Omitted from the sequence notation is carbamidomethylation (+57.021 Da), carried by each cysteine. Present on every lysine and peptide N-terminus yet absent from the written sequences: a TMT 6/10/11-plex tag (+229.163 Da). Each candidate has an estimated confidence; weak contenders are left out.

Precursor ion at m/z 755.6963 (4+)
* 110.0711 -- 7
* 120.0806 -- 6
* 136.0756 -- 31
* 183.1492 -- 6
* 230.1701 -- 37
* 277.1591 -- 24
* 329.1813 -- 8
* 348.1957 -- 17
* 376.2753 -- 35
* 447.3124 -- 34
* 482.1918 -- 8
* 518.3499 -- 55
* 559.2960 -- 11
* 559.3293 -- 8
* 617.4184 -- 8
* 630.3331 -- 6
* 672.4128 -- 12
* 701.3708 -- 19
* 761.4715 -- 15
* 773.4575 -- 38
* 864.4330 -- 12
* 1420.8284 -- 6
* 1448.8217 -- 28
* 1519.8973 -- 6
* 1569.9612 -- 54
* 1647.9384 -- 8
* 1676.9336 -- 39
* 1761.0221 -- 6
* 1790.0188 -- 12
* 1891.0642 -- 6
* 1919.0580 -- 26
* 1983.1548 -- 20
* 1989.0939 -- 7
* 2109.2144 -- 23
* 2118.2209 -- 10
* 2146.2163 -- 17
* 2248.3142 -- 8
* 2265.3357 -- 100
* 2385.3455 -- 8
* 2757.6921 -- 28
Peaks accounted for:
y1 376.28
y2 447.31
y3 518.35
y4 617.42
y6 761.47
b3 559.33
b4 672.41
b5 773.46
b11 1569.96
b16 1983.15
b17 2146.22
b20-H2O 2385.35
a17 2118.22
internal-SVAA 329.18
Y immonium 136.08
cleaved tag 230.17
Proposed sequence: ELSLTPITGAKPSATGYLGSVAAK - very likely
Source protein: Protein Wiz (WIZ, O95785) | Neutral mass: 3018.756 Da

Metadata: Sample organism: Homo sapiens. Sample details: material: esophageal biopsy; multiplexed: Barrett's esophagus, paired adjacent normal and non-Barrett's control biopsies. The proteins had been digested by trypsin. The measurements were made on Q Exactive HF-X. The software merged each recognised isotope cluster into one peak at charge 1.